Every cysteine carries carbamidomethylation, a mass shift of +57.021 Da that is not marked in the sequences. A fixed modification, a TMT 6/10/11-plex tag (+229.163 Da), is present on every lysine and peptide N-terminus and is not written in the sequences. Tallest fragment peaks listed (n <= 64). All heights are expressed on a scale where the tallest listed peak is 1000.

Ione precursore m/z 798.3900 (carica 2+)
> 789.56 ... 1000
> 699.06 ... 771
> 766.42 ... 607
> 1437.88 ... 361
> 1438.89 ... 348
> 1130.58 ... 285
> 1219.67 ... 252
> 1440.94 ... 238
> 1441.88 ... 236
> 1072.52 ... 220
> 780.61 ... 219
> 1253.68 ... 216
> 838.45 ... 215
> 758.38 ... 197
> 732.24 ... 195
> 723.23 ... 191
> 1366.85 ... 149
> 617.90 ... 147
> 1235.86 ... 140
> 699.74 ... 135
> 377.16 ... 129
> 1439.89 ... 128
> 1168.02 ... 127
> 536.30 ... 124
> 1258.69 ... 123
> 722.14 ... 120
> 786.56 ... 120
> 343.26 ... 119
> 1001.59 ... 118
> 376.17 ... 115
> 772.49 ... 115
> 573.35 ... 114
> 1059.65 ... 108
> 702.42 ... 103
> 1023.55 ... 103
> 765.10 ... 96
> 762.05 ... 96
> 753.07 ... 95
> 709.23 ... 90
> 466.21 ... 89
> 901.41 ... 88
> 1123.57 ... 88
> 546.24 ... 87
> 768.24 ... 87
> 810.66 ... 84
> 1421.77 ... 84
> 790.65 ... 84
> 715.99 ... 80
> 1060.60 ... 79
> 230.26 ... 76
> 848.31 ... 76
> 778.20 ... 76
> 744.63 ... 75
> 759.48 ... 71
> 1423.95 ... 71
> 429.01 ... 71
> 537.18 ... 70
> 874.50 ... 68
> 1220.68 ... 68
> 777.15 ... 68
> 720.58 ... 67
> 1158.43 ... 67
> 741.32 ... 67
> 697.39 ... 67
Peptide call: FFGQEYEQYR (0.99)
Mods: only the fixed ones | Elemental formula: C72[13C]4H103N16[15N]O21 | Mass error: +2.2 ppm | Cleavages seen: 7 of 9 | Stretches of unproven order: G3-E5
Assigned peaks: 377.16 (b1); 466.21 (y3); 741.32 (y5-NH3); 758.38 (y5); 759.48 (y5 isotope); 789.56 (parent-H2O²⁺); 838.45 (b5); 1001.59 (b6); 1072.52 (y8); 1130.58 (b7); 1219.67 (y9); 1220.68 (y9 isotope); 1258.69 (b8); 1421.77 (b9)

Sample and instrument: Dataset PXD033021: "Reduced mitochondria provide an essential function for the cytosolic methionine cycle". Derived from Paratrimastix pyriformis. The peptides result from digestion with trypsin. How were the spectra acquired? On Orbitrap Fusion, using CID. Low-resolution MS/MS; allow 0.5 m/z on fragment masses.